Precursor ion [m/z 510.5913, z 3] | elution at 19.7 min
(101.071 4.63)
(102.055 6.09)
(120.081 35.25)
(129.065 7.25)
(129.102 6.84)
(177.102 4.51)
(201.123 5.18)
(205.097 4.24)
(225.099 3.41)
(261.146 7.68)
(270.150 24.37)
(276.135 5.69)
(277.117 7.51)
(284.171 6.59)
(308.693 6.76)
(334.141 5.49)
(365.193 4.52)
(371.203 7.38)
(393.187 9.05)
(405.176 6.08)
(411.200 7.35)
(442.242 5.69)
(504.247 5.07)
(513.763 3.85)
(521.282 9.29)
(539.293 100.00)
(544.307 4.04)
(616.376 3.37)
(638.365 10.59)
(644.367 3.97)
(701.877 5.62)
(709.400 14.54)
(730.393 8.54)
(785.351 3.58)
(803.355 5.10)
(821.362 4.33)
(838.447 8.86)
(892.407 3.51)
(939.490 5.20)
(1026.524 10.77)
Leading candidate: AGFEVSTEAVPASHK
Confidence: 99%
Modified residues: none
Theoretical neutral mass: 1528.7522 Da
Error: -0.1 ppm
Matched intensity: 86%
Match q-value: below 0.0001
Protein match: MnmC-like methyltransferase domain-containing protein (Amuc_0693, B2UPZ5)
Protein positions: 187-201
Precursor neutral mass: 1528.752 Da
Order not shown by the fragments: A1-G2, H14-K15
Peak annotations:
ion	m/z
a2	101.071
immonium E	102.055
immonium F	120.081
b2	129.065
y1-H2O	129.102
y3-H2O++	177.102
internal GF	205.097
internal SH	225.099
y5-H2O++	261.146
y5++	270.150
b3	276.135
internal FE	277.117
y2	284.171
internal GFE	334.141
y3	371.203
internal PASH	393.187
b4	405.176
y4	442.242
b5	504.247
y10++	513.763
y5-H2O	521.282
y5	539.293
y6	638.365
y7	709.400
b8-H2O	803.355
b8	821.362
y8	838.447
b9	892.407
y9	939.490
y10	1026.524

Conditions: The sample is from Akkermansia muciniphila ATCC BAA-835. Sample conditions: strain: MucT (ATCC BAA-835); material: cells; medium: basal medium; treatment: vehicle control; time: 21 h. The proteins had been digested by trypsin. Instrument: Orbitrap Exploris 480 (fragmentation by HCD).